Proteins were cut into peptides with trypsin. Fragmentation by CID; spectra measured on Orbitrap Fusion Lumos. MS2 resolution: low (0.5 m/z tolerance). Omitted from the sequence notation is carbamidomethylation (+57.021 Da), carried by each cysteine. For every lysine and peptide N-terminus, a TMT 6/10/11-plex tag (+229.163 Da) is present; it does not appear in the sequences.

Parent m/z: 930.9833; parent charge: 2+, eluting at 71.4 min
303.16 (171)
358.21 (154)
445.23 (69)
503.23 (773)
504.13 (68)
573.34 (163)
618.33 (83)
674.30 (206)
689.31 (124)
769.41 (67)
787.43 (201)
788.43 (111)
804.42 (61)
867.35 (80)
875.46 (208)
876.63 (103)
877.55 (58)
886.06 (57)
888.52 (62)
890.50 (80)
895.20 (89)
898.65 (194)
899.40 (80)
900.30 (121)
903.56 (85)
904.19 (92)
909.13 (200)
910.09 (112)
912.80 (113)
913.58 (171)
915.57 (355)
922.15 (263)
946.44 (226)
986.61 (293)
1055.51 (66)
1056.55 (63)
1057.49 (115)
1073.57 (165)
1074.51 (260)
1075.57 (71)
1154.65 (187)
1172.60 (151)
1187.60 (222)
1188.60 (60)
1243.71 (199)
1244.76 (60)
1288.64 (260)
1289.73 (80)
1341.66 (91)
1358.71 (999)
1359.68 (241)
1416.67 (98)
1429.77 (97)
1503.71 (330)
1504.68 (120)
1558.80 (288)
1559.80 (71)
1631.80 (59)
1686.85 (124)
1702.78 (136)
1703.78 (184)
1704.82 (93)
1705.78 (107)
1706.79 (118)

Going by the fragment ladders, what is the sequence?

The 2+ precursor at m/z 930.9833 corresponds to a neutral mass of 1859.952 Da.

y series, read from the C-terminus, beginning at water plus a proton (19.018):
y2 303.16: +284.14 = tentatively F + H, or H + M(+15.99), or Q + R, order unknown
y4 503.23: +200.07 = tentatively A + E, or L/I + S, or T + V, order unknown
y5 618.33: +115.10 = D
y6 689.31: +70.98 = A
y7 788.43: +99.12 = V
y8 875.46: +87.03 = S
y9 946.44: +70.98 = A
y10 1074.51: +128.07 = Q
y11 1187.60: +113.09 = L/I
y12 1288.64: +101.04 = T
y13 1416.67: +128.03 = Q
y14 1503.71: +87.04 = S
Last y ion to whole peptide (MH+): 357.25 = Q with the terminal +229.16

The b series is read from the N-terminus and starts from a proton (1.007):
b1 358.21: +357.20 = Q with the terminal +229.16
b2 445.23: +87.02 = S
b3 573.34: +128.11 = Q
b4 674.30: +100.96 = T
b5 787.43: +113.13 = L/I
b6 915.57: +128.14 = Q
b7 986.61: +71.04 = A
b8 1073.57: +86.96 = S
b9 1172.60: +99.03 = V
b10 1243.71: +71.11 = A
b11 1358.71: +115.00 = D
b12 1429.77: +71.06 = A
b13 1558.80: +129.03 = E
b14 1686.85: +128.05 = Q
Delta (MH+ - H2O - last b): 156.10 = R

The matching peptide is QSQTLQASVADAEQR; 1859.954 Da is its calculated mass. The ladders do not distinguish L from I.

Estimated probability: 0.99
Annotated peaks:
  303.16 y2+
  358.21 b1+
  445.23 b2+
  503.23 y4+
  504.13 y4+ isotope
  573.34 b3+
  618.33 y5+
  674.30 b4+
  689.31 y6+
  769.41 b5-H2O+
  787.43 b5+
  788.43 y7+
  875.46 y8+
  876.63 y8+ isotope
  915.57 b6+
  922.15 parent-H2O++
  946.44 y9+
  986.61 b7+
  1055.51 b8-H2O+
  1057.49 y10-NH3+
  1073.57 b8+
  1074.51 y10+
  1075.57 y10+ isotope
  1154.65 b9-H2O+
  1172.60 b9+
  1187.60 y11+
  1188.60 y11+ isotope
  1243.71 b10+
  1244.76 b10+ isotope
  1288.64 y12+
  1289.73 y12+ isotope
  1341.66 b11-NH3+
  1358.71 b11+
  1359.68 b11+ isotope
  1416.67 y13+
  1429.77 b12+
  1503.71 y14+
  1504.68 y14+ isotope
  1558.80 b13+
  1559.80 b13+ isotope
  1686.85 b14+